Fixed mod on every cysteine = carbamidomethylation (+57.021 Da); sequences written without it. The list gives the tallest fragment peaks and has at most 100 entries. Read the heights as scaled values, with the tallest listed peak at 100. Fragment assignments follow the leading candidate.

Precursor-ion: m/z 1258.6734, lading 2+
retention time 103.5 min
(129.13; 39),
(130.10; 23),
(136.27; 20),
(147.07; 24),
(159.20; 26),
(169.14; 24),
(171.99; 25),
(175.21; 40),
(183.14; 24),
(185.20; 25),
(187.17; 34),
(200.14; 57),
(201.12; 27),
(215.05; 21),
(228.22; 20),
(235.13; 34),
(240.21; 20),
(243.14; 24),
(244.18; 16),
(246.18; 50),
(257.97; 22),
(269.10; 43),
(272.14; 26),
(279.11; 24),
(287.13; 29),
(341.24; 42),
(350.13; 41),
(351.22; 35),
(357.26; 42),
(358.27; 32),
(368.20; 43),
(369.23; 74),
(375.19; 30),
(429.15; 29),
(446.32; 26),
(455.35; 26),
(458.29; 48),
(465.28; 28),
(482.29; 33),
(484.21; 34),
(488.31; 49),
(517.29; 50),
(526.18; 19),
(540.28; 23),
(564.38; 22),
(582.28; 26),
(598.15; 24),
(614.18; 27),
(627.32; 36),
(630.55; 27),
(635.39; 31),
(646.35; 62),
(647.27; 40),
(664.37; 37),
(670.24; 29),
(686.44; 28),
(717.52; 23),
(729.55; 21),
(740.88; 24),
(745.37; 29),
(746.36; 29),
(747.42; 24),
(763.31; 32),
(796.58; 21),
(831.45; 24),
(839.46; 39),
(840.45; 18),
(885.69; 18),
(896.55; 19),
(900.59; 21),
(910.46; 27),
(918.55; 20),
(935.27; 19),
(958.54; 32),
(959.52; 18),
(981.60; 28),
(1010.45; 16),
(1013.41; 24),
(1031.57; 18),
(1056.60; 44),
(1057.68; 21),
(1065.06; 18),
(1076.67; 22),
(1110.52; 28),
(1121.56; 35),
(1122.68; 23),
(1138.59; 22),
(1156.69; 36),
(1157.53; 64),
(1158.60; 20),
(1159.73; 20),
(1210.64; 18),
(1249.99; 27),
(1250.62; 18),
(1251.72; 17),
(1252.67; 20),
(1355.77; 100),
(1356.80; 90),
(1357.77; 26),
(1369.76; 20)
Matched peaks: 147.07 is y1 +K, 246.18 is y2 +V, 375.19 is y3 +E, 446.32 is y4 +A, 517.29 is y5 +A, 729.55 is y7 +LV, 958.54 is y10 +AGT, 1121.56 is y11 +Y, 1355.77 is y13 +PH, 200.14 is b2 +QA, 287.13 is b3 +S, 664.37 is b6 +VYD, 763.31 is b7 +V, 129.13 is y1-18, 228.22 is y2-18, 183.14 is b2-17, 269.10 is b3-18, 368.20 is b4-18, 369.23 is b4-17, 646.35 is b6-18, 745.37 is b7-18, 746.36 is b7-17, 1031.57 is b10-17, 959.52 is y10 iso1, 1122.68 is y11 iso1, 1356.80 is y13 iso1
Sequence: QASVYDVATLLPHYAGTLVAAEVK
Assignment confidence: confident
Not ruled out: -
Mods: none
Error: +0.0 ppm
Explained intensity: 34%
Neutral mass: 2515.332 Da

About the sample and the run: Organism of origin: Mycolicibacterium smegmatis. Recorded for this sample: material: whole cells; medium: Middlebrook 7H9; time: mid-exponential phase (OD600 0.8); genotype: wild type. Digest: trypsin. Instrument for these spectra: Orbitrap Fusion. Expect fragment mass errors of up to 0.5 m/z.